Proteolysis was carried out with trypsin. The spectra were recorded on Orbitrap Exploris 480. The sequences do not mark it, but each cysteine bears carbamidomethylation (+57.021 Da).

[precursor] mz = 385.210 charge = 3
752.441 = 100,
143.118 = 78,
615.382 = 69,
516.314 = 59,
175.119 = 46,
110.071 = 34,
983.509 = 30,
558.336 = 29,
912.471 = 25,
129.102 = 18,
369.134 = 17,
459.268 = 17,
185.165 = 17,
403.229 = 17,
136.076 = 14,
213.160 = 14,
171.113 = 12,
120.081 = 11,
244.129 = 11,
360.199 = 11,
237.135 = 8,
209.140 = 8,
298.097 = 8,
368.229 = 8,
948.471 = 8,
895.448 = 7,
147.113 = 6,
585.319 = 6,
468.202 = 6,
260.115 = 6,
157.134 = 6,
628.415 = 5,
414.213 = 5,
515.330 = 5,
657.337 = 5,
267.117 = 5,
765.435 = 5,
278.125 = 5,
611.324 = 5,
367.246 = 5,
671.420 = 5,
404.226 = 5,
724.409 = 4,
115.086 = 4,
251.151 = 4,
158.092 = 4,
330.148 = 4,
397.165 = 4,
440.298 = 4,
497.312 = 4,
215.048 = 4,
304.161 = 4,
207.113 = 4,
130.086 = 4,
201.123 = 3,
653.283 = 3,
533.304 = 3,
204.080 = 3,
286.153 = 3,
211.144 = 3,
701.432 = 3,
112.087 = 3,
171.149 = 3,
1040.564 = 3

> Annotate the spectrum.
110.071 is Imm-H | 112.087 is Imm-R-NH3 | 143.118 is a(2) | 158.092 is y(1)-NH3 | 171.113 is b(2) | 175.119 is y(1) | 185.165 is internal VI-CO | 209.140 is internal HV-CO | 213.160 is internal VI | 237.135 is internal HV | 286.153 is y(2)-H2O | 298.097 is internal CH | 304.161 is y(2) | 369.134 is internal ACH | 397.165 is internal CHV | 403.229 is y(3) | 468.202 is internal ACHV | 516.314 is y(4) | 615.382 is y(5) | 752.441 is y(6) | 895.448 is y(7)-NH3 | 912.471 is y(7) | 983.509 is y(8)

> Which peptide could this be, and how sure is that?
* GLACHVIVER: confident

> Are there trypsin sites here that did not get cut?
Zero.

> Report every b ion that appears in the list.
b2.

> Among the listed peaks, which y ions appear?
y1, y2, y3, y4, y5, y6, y7 and y8.

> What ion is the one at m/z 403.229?
Peak m/z 403.229 -> y(3): the last 3 residues (VER), charge 1+.